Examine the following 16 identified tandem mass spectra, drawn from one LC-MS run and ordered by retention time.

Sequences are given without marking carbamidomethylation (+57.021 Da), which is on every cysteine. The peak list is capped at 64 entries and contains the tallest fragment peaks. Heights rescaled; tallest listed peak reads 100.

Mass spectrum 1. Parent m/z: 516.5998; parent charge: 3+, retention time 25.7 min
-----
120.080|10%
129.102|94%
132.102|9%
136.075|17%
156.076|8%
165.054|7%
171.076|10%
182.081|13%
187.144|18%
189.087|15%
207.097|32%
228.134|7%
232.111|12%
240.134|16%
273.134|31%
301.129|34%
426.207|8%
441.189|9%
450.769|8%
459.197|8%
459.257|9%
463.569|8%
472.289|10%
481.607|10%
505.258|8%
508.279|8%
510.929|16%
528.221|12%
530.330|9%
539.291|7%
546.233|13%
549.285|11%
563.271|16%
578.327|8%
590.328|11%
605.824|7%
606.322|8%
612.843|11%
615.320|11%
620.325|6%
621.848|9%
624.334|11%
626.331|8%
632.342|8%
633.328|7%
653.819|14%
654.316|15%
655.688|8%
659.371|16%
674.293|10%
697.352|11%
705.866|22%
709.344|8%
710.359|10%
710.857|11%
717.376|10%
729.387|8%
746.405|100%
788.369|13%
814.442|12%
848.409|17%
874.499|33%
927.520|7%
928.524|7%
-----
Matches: {"HYGTSQKSERELL": 0.99}
Precursor mass error: +2.3 ppm; Bond coverage: 9 of 12; Organism: Homo sapiens
Fragment ions: 132.102 is y1 | 136.075 is immonium Y | 171.076 is int. TS-H2O | 189.087 is int. TS | 273.134 is a2 | 301.129 is b2 | 441.189 is b4-H2O | 459.197 is b4 | 510.929 is prec-NH3 3+ | 528.221 is b5-H2O | 530.330 is y4 | 546.233 is b5 | 624.334 is y11 2+ | 659.371 is y5 | 674.293 is b6 | 697.352 is y12-NH3 2+ | 705.866 is y12 2+ | 746.405 is y6 | 874.499 is y7

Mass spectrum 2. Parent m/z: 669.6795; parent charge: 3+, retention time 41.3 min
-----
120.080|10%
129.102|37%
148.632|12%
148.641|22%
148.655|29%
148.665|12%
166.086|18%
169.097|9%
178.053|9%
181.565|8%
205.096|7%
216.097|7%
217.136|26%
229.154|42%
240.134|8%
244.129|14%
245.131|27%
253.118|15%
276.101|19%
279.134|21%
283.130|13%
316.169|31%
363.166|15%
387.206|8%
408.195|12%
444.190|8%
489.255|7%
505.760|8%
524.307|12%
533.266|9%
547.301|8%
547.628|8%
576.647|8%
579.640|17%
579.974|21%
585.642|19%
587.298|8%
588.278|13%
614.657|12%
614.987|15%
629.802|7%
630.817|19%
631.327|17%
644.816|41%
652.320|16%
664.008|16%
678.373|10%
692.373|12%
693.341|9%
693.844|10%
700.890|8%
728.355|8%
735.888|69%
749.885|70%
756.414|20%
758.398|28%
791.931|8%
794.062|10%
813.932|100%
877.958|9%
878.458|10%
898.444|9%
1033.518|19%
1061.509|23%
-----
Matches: {"DSRGETTGSGRAIPIKQSF": 0.90}
Precursor mass error: -0.7 ppm; Bond coverage: 7 of 18; Organism: Homo sapiens
Fragment ions: 120.080 is immonium F | 166.086 is y1 | 253.118 is y2 | 363.166 is y3-H2O | 588.278 is b12 2+ | 644.816 is b13 2+ | 664.008 is prec-NH3 3+ | 693.341 is b14 2+ | 693.844 is b14 2+ isotope | 749.885 is b15 2+ | 813.932 is b16 2+ | 877.958 is b17 2+ | 878.458 is b17 2+ isotope

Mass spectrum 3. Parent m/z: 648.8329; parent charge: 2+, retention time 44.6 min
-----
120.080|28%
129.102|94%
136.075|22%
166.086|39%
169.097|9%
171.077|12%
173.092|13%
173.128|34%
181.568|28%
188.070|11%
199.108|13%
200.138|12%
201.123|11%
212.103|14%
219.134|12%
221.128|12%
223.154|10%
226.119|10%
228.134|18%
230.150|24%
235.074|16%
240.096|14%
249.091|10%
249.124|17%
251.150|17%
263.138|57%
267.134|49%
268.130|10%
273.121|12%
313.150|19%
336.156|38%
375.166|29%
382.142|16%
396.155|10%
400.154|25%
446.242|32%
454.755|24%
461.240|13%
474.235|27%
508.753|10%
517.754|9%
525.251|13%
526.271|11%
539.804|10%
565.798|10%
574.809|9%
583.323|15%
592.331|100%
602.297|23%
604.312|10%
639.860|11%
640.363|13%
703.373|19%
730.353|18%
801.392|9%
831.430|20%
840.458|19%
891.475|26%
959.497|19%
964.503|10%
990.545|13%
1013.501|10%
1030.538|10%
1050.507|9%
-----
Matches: {"TKPNYVQQATF": 0.99}
Precursor mass error: +0.2 ppm; Bond coverage: 7 of 10; Organism: Homo sapiens
Fragment ions: 120.080 is immonium F | 136.075 is immonium Y | 166.086 is y1 | 230.150 is b2 | 249.124 is y2-H2O | 267.134 is y2 | 375.166 is int. PNY | 474.235 is int. PNYV | 602.297 is int. PNYVQ | 604.312 is b5 | 703.373 is b6 | 730.353 is int. PNYVQQ | 831.430 is b7 | 959.497 is b8 | 1013.501 is b9-NH3 | 1030.538 is b9 | 1050.507 is y9-NH3

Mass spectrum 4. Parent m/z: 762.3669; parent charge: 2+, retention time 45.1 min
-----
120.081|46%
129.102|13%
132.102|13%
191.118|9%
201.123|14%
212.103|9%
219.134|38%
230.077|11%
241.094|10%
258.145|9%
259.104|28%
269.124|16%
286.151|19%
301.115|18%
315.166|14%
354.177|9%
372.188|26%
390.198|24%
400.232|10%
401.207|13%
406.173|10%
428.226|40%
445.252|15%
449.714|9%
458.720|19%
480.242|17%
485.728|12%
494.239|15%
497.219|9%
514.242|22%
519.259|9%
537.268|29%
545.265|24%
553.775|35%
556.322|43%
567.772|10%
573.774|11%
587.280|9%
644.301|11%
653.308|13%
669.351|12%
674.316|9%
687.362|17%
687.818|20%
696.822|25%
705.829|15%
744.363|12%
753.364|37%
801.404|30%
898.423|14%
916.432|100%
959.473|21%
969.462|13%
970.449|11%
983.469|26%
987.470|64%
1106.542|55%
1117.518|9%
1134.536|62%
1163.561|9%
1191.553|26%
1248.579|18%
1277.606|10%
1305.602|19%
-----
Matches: {"ERAAKMNDAFGGGSL": 0.99}
Precursor mass error: -0.4 ppm; Bond coverage: 12 of 14; Organism: Homo sapiens
Fragment ions: 120.081 is immonium F | 132.102 is y1 | 201.123 is y2-H2O | 219.134 is y2 | 230.077 is int. ND | 258.145 is y3-H2O | 259.104 is int. GGGS | 269.124 is b2-NH3 | 286.151 is b2 | 301.115 is int. NDA | 315.166 is y4-H2O | 372.188 is y5-H2O | 390.198 is y5 | 400.232 is a4 | 401.207 is b7 2+ | 428.226 is b4 | 449.714 is b8-H2O 2+ | 458.720 is b8 2+ | 485.728 is b9-NH3 2+ | 494.239 is b9 2+ | 519.259 is y6-H2O | 537.268 is y6 | 556.322 is b5 | 567.772 is b10 2+ | 587.280 is b11-H2O 2+ | 644.301 is b13-H2O 2+ | 653.308 is b13 2+ | 669.351 is b6-H2O | 687.362 is b6 | 687.818 is b14-H2O 2+ | 696.822 is b14 2+ | 753.364 is prec-H2O 2+ | 801.404 is b7 | 898.423 is b8-H2O | 916.432 is b8 | 959.473 is a9 | 969.462 is b9-H2O | 970.449 is b9-NH3 | 987.470 is b9 | 1106.542 is a10 | 1117.518 is b10-NH3 | 1134.536 is b10 | 1163.561 is a11 | 1191.553 is b11 | 1248.579 is b12 | 1277.606 is a13 | 1305.602 is b13

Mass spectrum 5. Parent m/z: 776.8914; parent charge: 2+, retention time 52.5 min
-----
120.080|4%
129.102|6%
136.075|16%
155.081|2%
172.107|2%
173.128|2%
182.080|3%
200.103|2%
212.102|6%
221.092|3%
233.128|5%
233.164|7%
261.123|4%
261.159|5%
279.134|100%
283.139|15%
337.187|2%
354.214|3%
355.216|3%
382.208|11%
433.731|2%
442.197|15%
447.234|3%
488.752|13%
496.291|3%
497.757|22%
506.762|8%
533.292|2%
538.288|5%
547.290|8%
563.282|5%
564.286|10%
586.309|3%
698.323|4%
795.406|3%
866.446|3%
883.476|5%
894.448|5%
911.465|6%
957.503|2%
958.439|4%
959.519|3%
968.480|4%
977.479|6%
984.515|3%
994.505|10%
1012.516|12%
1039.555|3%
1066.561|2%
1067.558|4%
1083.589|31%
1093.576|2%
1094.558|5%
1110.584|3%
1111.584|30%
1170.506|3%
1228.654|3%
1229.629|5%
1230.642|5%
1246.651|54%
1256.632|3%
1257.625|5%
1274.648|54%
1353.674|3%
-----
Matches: {"QAGSARSGPVTVYPY": 0.90}
Precursor mass error: +0.1 ppm; Bond coverage: 6 of 14; Organism: Homo sapiens
Fragment ions: 136.075 is immonium Y | 155.081 is int. GP | 172.107 is a2 | 182.080 is y1 | 200.103 is b2 | 261.123 is y2-H2O | 279.134 is y2 | 442.197 is y3 | 447.234 is b10-H2O 2+ | 497.757 is b11-H2O 2+ | 506.762 is b11 2+ | 547.290 is b12-H2O 2+ | 698.323 is b8-NH3 | 883.476 is a10 | 894.448 is b10-NH3 | 911.465 is b10 | 984.515 is a11 | 994.505 is b11-H2O | 1012.516 is b11 | 1083.589 is a12 | 1093.576 is b12-H2O | 1094.558 is b12-NH3 | 1111.584 is b12 | 1246.651 is a13 | 1256.632 is b13-H2O | 1257.625 is b13-NH3 | 1274.648 is b13 | 1353.674 is y13

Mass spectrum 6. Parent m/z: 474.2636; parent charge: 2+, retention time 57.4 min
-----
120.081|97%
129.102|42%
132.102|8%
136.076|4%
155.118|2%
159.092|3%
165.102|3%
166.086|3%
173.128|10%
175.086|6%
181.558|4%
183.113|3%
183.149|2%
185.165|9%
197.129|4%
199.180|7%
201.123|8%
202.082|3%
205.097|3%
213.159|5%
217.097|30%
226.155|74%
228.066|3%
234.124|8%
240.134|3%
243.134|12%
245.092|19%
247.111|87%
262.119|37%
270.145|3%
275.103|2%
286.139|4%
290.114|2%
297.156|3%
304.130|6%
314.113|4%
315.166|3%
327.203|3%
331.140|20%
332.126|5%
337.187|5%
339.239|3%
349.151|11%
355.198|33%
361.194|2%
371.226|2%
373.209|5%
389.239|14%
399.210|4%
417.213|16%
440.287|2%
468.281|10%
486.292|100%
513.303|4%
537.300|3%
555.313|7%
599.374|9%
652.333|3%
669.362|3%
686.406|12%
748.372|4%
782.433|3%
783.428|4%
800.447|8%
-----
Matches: {"FNSLPKEL": 0.99}
Precursor mass error: +0.3 ppm; Bond coverage: 6 of 7; Organism: Homo sapiens
Fragment ions: 120.081 is immonium F | 132.102 is y1 | 173.128 is int. SL-CO | 183.113 is int. SL-H2O | 201.123 is int. SL | 202.082 is int. NS | 226.155 is int. PK | 234.124 is a2 | 243.134 is y2-H2O | 245.092 is b2-NH3 | 262.119 is b2 | 297.156 is int. NSL-H2O | 315.166 is int. NSL | 331.140 is b3-H2O | 332.126 is b3-NH3 | 337.187 is int. PKE-H2O | 339.239 is int. LPK | 349.151 is b3 | 355.198 is int. PKE | 371.226 is y3-H2O | 389.239 is y3 | 468.281 is y4-H2O | 486.292 is y4 | 599.374 is y5 | 686.406 is y6 | 782.433 is y7-H2O | 783.428 is y7-NH3 | 800.447 is y7

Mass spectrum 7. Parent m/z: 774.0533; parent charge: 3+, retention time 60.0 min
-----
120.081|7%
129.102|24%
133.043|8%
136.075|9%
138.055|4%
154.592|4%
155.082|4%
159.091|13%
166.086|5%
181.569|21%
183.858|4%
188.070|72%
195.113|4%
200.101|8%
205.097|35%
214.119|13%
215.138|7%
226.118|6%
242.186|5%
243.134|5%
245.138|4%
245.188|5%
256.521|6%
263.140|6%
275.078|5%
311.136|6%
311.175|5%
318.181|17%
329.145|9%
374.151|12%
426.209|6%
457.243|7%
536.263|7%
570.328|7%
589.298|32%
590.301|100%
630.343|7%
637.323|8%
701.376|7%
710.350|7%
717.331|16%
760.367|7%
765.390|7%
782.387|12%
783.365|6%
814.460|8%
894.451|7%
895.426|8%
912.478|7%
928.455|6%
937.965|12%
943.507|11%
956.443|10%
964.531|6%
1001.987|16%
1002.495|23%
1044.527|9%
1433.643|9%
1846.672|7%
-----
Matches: {"VNCKKALETCGGDLKQAEIW": 0.90}
Precursor mass error: +1.3 ppm; Bond coverage: 9 of 19; Organism: Homo sapiens
Fragment ions: 133.043 is immonium C(cam) | 159.091 is immonium W | 205.097 is y1 | 214.119 is b2 | 311.136 is int. QAE-H2O | 318.181 is y2 | 329.145 is int. QAE | 374.151 is b3 | 457.243 is int. KQAE | 630.343 is b5 | 701.376 is b6 | 717.331 is b13 2+ | 814.460 is b7 | 928.455 is b17-H2O 2+ | 943.507 is b8 | 1001.987 is b18 2+ | 1002.495 is b18 2+ isotope | 1433.643 is b13

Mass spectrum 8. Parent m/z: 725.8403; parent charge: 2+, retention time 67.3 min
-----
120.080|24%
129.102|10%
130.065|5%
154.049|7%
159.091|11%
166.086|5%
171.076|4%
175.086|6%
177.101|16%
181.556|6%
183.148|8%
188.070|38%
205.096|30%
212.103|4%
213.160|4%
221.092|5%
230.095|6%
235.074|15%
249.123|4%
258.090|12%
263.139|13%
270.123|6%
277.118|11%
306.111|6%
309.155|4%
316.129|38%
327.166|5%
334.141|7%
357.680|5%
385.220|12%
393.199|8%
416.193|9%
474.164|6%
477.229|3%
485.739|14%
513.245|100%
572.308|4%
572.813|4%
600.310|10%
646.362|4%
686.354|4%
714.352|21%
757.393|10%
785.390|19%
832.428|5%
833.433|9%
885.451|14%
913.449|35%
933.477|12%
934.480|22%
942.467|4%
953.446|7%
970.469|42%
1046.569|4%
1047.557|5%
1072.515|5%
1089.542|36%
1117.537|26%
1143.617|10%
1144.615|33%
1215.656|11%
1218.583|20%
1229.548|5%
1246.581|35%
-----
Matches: {"RLDSQNAQGFEW": 0.99}
Precursor mass error: +1.6 ppm; Bond coverage: 8 of 11; Organism: Homo sapiens
Fragment ions: 120.080 is immonium F | 159.091 is immonium W | 205.096 is y1 | 316.129 is y2-H2O | 334.141 is y2 | 357.680 is b6 2+ | 385.220 is b3 | 393.199 is b7 2+ | 477.229 is b9-NH3 2+ | 485.739 is b9 2+ | 600.310 is b5 | 686.354 is a6 | 714.352 is b6 | 757.393 is a7 | 785.390 is b7 | 885.451 is a8 | 913.449 is b8 | 953.446 is b9-NH3 | 970.469 is b9 | 1089.542 is a10 | 1117.537 is b10 | 1218.583 is a11 | 1229.548 is b11-NH3 | 1246.581 is b11

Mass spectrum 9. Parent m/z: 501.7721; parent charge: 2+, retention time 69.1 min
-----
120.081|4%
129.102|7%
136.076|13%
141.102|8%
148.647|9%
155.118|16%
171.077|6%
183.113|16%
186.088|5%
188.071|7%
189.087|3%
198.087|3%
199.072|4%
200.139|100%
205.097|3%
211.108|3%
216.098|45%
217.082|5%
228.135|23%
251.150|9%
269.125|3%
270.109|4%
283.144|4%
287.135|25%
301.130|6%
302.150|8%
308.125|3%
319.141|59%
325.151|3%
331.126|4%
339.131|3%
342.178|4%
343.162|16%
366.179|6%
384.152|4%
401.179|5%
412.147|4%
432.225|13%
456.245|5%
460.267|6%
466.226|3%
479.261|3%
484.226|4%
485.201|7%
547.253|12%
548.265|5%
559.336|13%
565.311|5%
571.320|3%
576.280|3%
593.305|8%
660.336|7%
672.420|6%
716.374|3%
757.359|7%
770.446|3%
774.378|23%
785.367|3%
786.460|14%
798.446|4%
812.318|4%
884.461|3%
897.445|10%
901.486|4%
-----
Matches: {"TDNLVRVW": 0.90}
Precursor mass error: +0.2 ppm; Bond coverage: 6 of 7; Organism: Homo sapiens
Fragment ions: 189.087 is a2 | 199.072 is b2-H2O | 205.097 is y1 | 217.082 is b2 | 331.126 is b3 | 460.267 is y3 | 559.336 is y4 | 672.420 is y5 | 786.460 is y6 | 798.446 is b7 | 884.461 is y7-NH3 | 901.486 is y7

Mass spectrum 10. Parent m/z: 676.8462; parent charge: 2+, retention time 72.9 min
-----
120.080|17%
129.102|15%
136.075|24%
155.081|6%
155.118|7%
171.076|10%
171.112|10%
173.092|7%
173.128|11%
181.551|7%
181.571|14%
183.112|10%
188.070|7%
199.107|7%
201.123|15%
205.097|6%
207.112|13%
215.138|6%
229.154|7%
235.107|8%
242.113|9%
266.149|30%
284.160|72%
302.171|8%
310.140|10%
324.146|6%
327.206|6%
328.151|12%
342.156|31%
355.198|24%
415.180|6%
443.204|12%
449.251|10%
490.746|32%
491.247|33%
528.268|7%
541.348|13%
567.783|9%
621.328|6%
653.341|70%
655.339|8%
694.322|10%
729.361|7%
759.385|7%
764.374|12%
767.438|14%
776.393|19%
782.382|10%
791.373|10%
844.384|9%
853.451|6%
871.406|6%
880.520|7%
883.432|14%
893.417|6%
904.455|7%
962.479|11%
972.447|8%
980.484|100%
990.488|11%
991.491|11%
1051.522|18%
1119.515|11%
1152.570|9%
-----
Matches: {"LSTAPTEPLTHW": 0.99}
Precursor mass error: +0.5 ppm; Bond coverage: 9 of 11; Organism: Homo sapiens
Fragment ions: 155.081 is int. TA-H2O | 171.112 is int. PT-CO | 173.092 is int. TA | 173.128 is a2 | 183.112 is b2-H2O | 199.107 is int. PT | 201.123 is b2 | 205.097 is y1 | 215.138 is int. LT | 284.160 is b3-H2O | 302.171 is b3 | 310.140 is int. PTE-H2O | 324.146 is y2-H2O | 328.151 is int. PTE | 342.156 is y2 | 355.198 is b4-H2O | 443.204 is y3 | 449.251 is int. PLTH | 490.746 is y8 2+ | 491.247 is y8 2+ isotope | 567.783 is y10-H2O 2+ | 653.341 is y5 | 764.374 is y6-H2O | 782.382 is y6 | 883.432 is y7 | 962.479 is y8-H2O | 980.484 is y8 | 1051.522 is y9 | 1152.570 is y10

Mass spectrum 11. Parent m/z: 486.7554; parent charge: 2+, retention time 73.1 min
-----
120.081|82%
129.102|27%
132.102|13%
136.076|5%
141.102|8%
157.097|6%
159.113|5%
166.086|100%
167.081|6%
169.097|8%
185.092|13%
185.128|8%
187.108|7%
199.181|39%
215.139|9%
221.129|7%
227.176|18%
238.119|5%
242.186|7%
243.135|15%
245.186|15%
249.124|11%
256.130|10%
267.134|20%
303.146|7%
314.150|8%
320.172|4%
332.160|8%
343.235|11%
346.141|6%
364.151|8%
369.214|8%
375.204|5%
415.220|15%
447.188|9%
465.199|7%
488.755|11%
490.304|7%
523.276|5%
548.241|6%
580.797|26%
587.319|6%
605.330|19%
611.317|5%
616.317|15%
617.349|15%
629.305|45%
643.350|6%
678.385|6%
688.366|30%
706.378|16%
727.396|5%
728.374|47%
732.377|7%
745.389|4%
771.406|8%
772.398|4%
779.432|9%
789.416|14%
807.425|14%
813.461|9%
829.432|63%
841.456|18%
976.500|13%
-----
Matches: {"KLTFDTTF": 0.99}
Precursor mass error: -0.2 ppm; Bond coverage: 6 of 7; Organism: Homo sapiens
Fragment ions: 120.081 is immonium F | 166.086 is y1 | 242.186 is b2 | 249.124 is y2-H2O | 267.134 is y2 | 343.235 is b3 | 346.141 is int. TFD-H2O | 364.151 is int. TFD | 465.199 is y4-H2O | 490.304 is b4 | 587.319 is b5-H2O | 605.330 is b5 | 678.385 is a6 | 688.366 is b6-H2O | 706.378 is b6 | 779.432 is a7 | 789.416 is b7-H2O | 807.425 is b7

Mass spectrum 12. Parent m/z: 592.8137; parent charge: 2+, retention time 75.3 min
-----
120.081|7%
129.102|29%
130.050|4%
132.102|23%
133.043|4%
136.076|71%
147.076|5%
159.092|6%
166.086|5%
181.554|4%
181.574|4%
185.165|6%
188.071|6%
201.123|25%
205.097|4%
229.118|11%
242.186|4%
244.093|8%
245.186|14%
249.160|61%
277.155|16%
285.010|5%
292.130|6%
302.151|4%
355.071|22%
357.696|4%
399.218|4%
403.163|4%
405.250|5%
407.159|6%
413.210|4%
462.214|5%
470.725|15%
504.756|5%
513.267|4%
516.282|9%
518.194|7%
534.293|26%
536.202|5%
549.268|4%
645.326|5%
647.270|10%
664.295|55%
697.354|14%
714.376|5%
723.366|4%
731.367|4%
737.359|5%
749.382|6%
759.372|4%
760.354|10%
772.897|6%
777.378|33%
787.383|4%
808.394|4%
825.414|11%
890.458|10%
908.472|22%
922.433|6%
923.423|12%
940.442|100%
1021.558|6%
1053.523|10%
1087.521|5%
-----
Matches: {"YLKEYQDLL": 0.90}
Precursor mass error: +0.3 ppm; Bond coverage: 8 of 8
Fragment ions: 132.102 is y1 | 136.076 is immonium Y | 201.123 is int. DL-CO | 229.118 is int. DL | 242.186 is int. LK | 244.093 is int. QD | 245.186 is y2 | 249.160 is a2 | 277.155 is b2 | 292.130 is int. YQ | 405.250 is b3 | 407.159 is int. YQD | 413.210 is b6 2+ | 462.214 is b7-NH3 2+ | 470.725 is b7 2+ | 516.282 is b4-H2O | 534.293 is b4 | 536.202 is int. EYQD | 549.268 is int. KEYQ | 697.354 is b5 | 808.394 is b6-NH3 | 825.414 is b6 | 890.458 is y7-H2O | 908.472 is y7 | 922.433 is b7-H2O | 923.423 is b7-NH3 | 940.442 is b7 | 1021.558 is y8 | 1053.523 is b8

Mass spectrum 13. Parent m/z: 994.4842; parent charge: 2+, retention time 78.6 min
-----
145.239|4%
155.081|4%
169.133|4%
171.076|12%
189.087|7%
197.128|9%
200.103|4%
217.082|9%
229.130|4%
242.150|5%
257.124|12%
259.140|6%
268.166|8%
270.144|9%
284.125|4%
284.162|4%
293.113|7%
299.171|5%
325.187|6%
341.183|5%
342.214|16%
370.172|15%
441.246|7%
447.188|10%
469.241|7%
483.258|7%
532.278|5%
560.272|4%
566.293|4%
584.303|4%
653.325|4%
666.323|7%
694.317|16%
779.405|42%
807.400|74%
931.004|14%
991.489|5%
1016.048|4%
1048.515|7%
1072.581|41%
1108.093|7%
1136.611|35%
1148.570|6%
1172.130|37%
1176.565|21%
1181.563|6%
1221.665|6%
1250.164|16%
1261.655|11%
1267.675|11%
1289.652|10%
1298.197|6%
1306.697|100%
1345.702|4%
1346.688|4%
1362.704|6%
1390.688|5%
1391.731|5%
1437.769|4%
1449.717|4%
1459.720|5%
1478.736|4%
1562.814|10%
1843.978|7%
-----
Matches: {"RYESSALPSGQLTSLSEY": 0.90}
Precursor mass error: +0.2 ppm; Bond coverage: 7 of 17; Organism: Homo sapiens
Fragment ions: 293.113 is y2-H2O | 299.171 is int. GQL | 370.172 is int. PSGQ | 483.258 is int. PSGQL | 584.303 is int. PSGQLT | 666.323 is a6 | 694.317 is b6 | 779.405 is a7 | 807.400 is b7 | 991.489 is b9 | 1048.515 is b10 | 1148.570 is a11 | 1176.565 is b11 | 1181.563 is y11 | 1261.655 is a12 | 1289.652 is b12 | 1362.704 is a13 | 1390.688 is b13 | 1459.720 is b14-H2O

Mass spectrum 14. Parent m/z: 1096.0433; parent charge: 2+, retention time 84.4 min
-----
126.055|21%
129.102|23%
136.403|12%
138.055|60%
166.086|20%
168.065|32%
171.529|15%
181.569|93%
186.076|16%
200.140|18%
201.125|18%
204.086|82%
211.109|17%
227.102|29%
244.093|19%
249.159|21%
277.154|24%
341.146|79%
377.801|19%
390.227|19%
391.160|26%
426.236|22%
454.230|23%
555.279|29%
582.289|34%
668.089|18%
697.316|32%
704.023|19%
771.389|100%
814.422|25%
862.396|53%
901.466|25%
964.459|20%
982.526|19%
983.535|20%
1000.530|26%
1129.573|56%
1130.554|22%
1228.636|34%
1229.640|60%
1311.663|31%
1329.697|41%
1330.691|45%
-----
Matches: {"KIVSGEAESVEVTPENLQDF": 0.90}
Precursor mass error: +1.3 ppm; Bond coverage: 7 of 19; Organism: Homo sapiens
Fragment ions: 166.086 is y1 | 341.146 is int. PEN | 391.160 is y3-H2O | 454.230 is int. PENL | 582.289 is int. PENLQ | 697.316 is int. PENLQD | 814.422 is b8 | 862.396 is y7 | 901.466 is b9 | 982.526 is b10-H2O | 983.535 is b10-H2O isotope | 1000.530 is b10 | 1129.573 is b11 | 1228.636 is b12 | 1311.663 is b13-H2O | 1329.697 is b13 | 1330.691 is b13 isotope

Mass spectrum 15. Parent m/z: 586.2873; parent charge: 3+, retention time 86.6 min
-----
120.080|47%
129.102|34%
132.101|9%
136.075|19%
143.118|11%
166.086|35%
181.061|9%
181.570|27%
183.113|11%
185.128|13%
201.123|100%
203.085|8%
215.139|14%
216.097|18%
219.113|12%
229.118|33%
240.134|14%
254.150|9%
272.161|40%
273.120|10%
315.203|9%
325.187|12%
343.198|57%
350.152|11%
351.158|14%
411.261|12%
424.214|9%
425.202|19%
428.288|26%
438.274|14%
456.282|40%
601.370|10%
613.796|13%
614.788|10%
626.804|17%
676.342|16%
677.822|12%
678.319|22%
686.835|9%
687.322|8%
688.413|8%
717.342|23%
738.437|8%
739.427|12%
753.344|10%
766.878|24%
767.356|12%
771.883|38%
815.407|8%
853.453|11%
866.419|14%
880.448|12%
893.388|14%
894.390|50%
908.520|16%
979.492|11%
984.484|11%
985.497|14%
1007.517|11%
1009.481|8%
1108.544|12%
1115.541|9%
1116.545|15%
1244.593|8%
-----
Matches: {"SQGLQQMMDHEARLL": 0.90}
Precursor mass error: +0.3 ppm; Bond coverage: 8 of 14; Organism: Homo sapiens
Fragment ions: 132.101 is y1 | 216.097 is b2 | 273.120 is b3 | 601.370 is y5 | 613.796 is y10-NH3 2+ | 677.822 is y11-NH3 2+ | 738.437 is y6 | 853.453 is y7 | 984.484 is y8 | 1115.541 is y9

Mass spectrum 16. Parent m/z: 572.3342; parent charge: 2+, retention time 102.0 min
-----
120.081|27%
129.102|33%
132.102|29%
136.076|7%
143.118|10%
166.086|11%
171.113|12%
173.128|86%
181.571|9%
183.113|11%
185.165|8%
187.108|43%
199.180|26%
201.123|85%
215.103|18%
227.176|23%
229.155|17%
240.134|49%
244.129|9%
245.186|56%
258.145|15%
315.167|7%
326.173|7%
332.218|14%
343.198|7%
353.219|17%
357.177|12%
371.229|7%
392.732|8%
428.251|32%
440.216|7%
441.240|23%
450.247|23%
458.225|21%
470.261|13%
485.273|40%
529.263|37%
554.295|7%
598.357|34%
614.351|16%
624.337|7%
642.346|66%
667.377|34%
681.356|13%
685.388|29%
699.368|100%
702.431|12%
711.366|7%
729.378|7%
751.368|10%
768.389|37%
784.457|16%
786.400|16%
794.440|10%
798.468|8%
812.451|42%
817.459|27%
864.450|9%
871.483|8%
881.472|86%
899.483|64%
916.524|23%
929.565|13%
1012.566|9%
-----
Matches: {"DVKDAIGISLL": 0.99}
Precursor mass error: -0.7 ppm; Bond coverage: 9 of 10; Organism: Homo sapiens
Fragment ions: 132.102 is y1 | 143.118 is int. IG-CO | 171.113 is int. IG | 173.128 is int. IS-CO | 183.113 is int. IS-H2O | 187.108 is a2 | 201.123 is int. IS | 215.103 is b2 | 227.176 is y2-H2O | 240.134 is int. GIS-H2O | 244.129 is int. KD | 245.186 is y2 | 258.145 is int. GIS | 315.167 is int. KDA | 326.173 is b3-NH3 | 332.218 is y3 | 343.198 is b3 | 357.177 is int. DAIG | 371.229 is int. IGIS | 428.251 is int. KDAI | 440.216 is b4-H2O | 441.240 is b9-H2O 2+ | 450.247 is b9 2+ | 458.225 is b4 | 529.263 is b5 | 614.351 is a6 | 624.337 is b6-H2O | 642.346 is b6 | 681.356 is b7-H2O | 699.368 is b7 | 784.457 is a8 | 794.440 is b8-H2O | 812.451 is b8 | 871.483 is a9 | 881.472 is b9-H2O | 899.483 is b9 | 929.565 is y9 | 1012.566 is b10

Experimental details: Organism(s): Homo sapiens. Digestion of the proteins employed chymotrypsin. Which instrument and fragmentation? Orbitrap Eclipse and HCD.